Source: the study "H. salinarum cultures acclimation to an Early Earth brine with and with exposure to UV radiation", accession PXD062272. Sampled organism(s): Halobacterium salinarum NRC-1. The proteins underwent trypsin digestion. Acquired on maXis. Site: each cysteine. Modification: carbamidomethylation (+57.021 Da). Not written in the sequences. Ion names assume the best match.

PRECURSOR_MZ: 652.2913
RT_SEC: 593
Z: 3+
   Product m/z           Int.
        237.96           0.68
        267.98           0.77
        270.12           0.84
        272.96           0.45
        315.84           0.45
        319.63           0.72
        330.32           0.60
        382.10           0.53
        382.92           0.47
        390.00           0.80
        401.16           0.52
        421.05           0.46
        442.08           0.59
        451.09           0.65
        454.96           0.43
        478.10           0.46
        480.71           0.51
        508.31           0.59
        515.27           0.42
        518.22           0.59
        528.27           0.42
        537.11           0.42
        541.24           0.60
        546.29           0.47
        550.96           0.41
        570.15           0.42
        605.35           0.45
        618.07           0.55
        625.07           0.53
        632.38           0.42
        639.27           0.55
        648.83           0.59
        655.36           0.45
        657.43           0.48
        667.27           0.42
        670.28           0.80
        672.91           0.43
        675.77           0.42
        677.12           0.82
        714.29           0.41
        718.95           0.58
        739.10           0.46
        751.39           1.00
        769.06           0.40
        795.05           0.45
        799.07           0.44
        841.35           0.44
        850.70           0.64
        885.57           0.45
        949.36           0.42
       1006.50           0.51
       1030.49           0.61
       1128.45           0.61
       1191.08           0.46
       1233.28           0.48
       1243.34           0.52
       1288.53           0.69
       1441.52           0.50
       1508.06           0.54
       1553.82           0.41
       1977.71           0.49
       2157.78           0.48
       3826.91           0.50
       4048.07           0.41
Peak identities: y5 (605.35), y10 (1006.50), b9 (949.36), b14(2+) (675.77), b5-CH4SO (541.24)
Hits:
- RAM[Oxidation]DDDGATGGDTAM[Oxidation]AVLR - 60%
Measured neutral mass: 1953.852 Da